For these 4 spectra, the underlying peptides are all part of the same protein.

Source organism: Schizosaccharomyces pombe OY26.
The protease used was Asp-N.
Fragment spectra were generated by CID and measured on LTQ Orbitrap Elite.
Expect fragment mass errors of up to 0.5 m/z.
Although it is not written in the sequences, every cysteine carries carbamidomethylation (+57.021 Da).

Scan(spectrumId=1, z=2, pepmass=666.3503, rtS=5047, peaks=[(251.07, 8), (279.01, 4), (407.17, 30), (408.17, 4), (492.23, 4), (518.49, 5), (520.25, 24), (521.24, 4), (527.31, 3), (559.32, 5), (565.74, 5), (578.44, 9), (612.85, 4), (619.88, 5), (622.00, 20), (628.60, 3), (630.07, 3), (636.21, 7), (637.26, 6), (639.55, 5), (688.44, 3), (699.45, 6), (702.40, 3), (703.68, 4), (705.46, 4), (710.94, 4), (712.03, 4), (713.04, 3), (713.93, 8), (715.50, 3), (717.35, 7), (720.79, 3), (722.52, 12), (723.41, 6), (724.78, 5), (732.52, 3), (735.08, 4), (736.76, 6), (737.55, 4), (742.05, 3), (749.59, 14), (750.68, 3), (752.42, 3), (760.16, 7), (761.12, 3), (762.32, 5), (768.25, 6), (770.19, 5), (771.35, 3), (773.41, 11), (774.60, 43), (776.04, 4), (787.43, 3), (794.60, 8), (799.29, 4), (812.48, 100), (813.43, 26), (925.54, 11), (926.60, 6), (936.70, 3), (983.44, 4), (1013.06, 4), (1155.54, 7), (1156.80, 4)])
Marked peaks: 559.32 (y6); 715.50 (y7); 812.48 (y8); 925.54 (y9); 527.31 (y10++); 279.01 (b2); 407.17 (b3); 520.25 (b4); 773.41 (b6); 1155.54 (b10); 578.44 (b10++); 622.00 (b11++); 251.07 (a2); 492.23 (a4); 408.17 (b3 isotope); 521.24 (b4 isotope); 813.43 (y8 isotope); 926.60 (y9 isotope)
Interpretation: DYQIPRPLTASA
Confidence: 99%

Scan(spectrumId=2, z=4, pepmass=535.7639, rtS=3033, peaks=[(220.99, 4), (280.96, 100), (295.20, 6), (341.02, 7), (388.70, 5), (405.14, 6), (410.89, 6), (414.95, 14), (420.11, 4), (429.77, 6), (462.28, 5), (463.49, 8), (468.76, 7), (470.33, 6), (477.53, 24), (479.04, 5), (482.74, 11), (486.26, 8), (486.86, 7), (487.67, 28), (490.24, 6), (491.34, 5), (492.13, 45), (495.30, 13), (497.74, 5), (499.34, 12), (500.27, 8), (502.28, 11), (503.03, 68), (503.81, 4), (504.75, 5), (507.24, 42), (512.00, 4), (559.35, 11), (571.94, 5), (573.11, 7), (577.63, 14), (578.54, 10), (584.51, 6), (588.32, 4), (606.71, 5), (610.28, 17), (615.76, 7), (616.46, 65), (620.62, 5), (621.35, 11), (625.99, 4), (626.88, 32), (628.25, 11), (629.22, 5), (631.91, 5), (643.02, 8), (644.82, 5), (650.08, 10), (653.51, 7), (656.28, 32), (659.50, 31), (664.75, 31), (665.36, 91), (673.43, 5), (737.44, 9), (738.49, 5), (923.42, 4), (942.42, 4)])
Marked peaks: 295.20 (y2); 584.51 (y10++); 628.25 (b5); 487.67 (b8++); 923.42 (b16++); 665.36 (b17+++); 629.22 (b5 isotope)
Interpretation: DMRPKTEDVTKTRGTEFE
Confidence: 99%

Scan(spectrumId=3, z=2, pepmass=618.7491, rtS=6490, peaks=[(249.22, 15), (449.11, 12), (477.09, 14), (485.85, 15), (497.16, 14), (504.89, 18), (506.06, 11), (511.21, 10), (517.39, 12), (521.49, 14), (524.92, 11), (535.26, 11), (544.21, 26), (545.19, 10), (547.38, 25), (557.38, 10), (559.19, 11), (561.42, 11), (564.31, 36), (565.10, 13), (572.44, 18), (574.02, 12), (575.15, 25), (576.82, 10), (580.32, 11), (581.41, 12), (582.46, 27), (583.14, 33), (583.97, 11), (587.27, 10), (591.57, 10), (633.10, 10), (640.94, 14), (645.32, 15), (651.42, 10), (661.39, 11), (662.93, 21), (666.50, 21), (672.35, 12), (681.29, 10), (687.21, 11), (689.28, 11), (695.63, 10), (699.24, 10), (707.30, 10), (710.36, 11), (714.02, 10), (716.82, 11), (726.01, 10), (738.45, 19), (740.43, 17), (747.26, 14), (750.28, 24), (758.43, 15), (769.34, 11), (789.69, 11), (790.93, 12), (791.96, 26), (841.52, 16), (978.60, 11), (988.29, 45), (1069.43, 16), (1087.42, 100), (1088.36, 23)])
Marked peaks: 249.22 (y2); 497.16 (y4); 758.43 (y6); 841.52 (b7); 988.29 (b8); 1087.42 (b9); 1069.43 (b9-H2O); 740.43 (b6 or y6-H2O); 1088.36 (b9 isotope)
Interpretation: DFSECTTFVM
Confidence: 99%

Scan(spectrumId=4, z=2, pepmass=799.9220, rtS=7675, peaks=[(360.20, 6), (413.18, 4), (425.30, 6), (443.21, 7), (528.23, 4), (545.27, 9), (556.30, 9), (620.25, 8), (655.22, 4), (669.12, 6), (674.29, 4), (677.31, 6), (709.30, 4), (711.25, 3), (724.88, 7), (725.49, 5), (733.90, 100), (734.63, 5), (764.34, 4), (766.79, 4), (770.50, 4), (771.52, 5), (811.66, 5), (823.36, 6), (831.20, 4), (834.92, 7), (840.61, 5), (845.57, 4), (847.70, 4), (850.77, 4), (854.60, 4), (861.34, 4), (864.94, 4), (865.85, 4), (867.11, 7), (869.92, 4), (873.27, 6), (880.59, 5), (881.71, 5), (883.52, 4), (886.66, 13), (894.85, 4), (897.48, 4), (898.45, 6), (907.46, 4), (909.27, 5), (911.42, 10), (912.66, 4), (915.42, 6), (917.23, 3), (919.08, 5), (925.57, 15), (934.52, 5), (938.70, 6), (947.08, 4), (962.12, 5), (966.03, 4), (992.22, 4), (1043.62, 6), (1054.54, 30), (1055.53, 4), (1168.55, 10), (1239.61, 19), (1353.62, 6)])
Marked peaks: 360.20 (y3); 545.27 (y5); 674.29 (y6); 915.42 (y8); 1043.62 (y9); 443.21 (b4); 556.30 (b5); 925.57 (b8); 1054.54 (b9); 1168.55 (b10); 1239.61 (b11); 1353.62 (b12); 733.90 (b13++); 413.18 (y4-H2O); 898.45 (y8-NH3); 425.30 (b4-H2O); 907.46 (b8-H2O); 1055.53 (b9 isotope)
Interpretation: [+42.0106]-AESLIQKLENANLN
Confidence: 99%

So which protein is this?
Putative ATP-dependent RNA helicase ste13 (ste13, Q09181).

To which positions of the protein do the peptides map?
AESLIQKLENANLN (2-15), DMRPKTEDVTKTRGTEFE (30-47), DFSECTTFVM (183-192), DYQIPRPLTASA (422-433).

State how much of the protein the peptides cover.
11% of the sequence (54 out of 485 residues).